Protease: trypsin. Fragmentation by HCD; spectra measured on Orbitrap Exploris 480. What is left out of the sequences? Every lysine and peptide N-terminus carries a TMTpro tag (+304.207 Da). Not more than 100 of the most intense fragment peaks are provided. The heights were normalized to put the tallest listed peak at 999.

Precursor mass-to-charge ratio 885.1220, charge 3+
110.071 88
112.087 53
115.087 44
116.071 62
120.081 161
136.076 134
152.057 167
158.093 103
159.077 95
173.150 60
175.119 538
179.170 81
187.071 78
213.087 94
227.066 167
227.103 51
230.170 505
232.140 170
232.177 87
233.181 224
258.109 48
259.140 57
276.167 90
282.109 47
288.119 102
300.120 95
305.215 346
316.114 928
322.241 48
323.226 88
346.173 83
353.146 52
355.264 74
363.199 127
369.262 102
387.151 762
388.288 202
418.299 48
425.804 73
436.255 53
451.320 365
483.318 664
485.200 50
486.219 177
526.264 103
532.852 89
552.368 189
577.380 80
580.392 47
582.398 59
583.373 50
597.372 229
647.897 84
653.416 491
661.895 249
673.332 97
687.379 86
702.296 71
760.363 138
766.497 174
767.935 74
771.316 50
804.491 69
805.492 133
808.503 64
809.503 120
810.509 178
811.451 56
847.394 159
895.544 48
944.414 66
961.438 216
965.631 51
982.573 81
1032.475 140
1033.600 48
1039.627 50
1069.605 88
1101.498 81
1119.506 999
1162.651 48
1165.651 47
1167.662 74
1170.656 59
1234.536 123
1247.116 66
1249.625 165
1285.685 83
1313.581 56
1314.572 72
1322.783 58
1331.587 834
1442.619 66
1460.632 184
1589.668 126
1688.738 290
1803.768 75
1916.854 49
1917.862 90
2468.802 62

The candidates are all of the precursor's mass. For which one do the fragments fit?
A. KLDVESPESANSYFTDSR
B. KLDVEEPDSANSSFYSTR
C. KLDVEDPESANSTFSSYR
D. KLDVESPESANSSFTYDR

Candidate B: KLDVEEPDSANSSFYSTR.

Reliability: confident, 99%
Peaks accounted for:
y10	1119.506
y12	1331.587
b3++	483.318
y1	175.119
tag ion	305.215
y15	1688.738
b6++	661.895
b5++	597.372
y8	961.438
y13	1460.632
imm. F	120.081
y7	847.394
y9	1032.475
y6	760.363
imm. Y	136.076
y3	363.199
y14	1589.668
y11	1234.536
y1-NH3	158.093
y4	526.264
b1++	369.262
y5	673.332
internal PDS	300.120
internal SA	159.077
internal PD	213.087
y2	276.167
y17 isotope	1917.862
b4++	532.852
y3-NH3	346.173
y10-H2O	1101.498
y16	1803.768
b8++	767.935
b2++	425.804
y12-NH3	1314.572
y13-H2O	1442.619
y8-NH3	944.414
b6	1322.783
y2-NH3	259.140
b9++	811.451
y12-H2O	1313.581
imm. R-NH3	112.087
b3	965.631
internal EP	227.103
internal SSFY	485.200
y17	1916.854
internal PDS-H2O	282.109